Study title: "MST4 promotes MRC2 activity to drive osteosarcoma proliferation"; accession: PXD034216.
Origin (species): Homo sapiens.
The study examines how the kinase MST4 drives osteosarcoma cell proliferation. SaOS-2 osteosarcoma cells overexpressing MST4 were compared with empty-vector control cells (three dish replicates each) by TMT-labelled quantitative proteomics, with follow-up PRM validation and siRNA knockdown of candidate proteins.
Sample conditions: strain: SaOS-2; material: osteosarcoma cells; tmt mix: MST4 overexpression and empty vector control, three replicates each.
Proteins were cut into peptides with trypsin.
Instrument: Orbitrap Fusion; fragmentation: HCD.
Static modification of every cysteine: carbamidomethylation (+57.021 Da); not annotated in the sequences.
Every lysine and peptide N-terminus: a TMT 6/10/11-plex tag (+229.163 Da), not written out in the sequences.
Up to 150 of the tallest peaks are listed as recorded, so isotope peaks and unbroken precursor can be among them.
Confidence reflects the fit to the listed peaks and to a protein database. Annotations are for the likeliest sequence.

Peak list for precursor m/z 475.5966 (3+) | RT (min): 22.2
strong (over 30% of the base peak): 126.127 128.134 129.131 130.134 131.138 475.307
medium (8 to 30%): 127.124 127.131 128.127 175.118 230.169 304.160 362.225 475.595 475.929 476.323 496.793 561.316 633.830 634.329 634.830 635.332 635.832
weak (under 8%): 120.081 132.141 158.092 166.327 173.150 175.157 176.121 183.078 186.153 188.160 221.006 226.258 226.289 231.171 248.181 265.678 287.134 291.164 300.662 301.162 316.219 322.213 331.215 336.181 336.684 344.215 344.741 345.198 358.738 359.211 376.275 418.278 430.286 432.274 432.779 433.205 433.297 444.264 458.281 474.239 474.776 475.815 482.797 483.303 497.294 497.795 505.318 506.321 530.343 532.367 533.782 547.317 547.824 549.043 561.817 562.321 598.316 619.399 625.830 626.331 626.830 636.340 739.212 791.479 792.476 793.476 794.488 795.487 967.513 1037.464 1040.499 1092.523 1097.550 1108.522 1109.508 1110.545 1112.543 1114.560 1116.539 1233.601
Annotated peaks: imm. F 120.081, tag reporter 126.127, tag reporter 127.124, tag reporter 127.131, tag reporter 128.127, tag reporter 128.134, tag reporter 129.131, tag reporter 130.134, tag reporter 131.138, tag reporter iso1 132.141, y1-NH3 158.092, y1 175.118, y1 iso1 176.121, tag ion 230.169, tag ion iso1 231.171, y2-NH3 287.134, y2 304.160, a1 331.215, b2++ 358.738, b1 359.211, b3++ 432.274, b3++ iso1 432.779, y3 433.205, p+++ 475.595, p+++ iso1 475.929, b4++ 496.793, b4++ iso1 497.294, b4++ iso2 497.795, y6++ 533.782, b5++ 561.316, b5++ iso1 561.817, b5++ iso2 562.321, b6++ 625.830, b6++ iso1 626.331, b6++ iso2 626.830
Candidates, best first:
#1 EKFEEER | 0.99
Elemental formula: C57[13C]8H103N13[15N]2O20
Calculated mass: 1423.7713 Da
Precursor mass error: -2.3 ppm
Backbone bonds with an ion: 6 of 6
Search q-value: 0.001
Observed mass: 1423.768 Da
Order taken from the database: none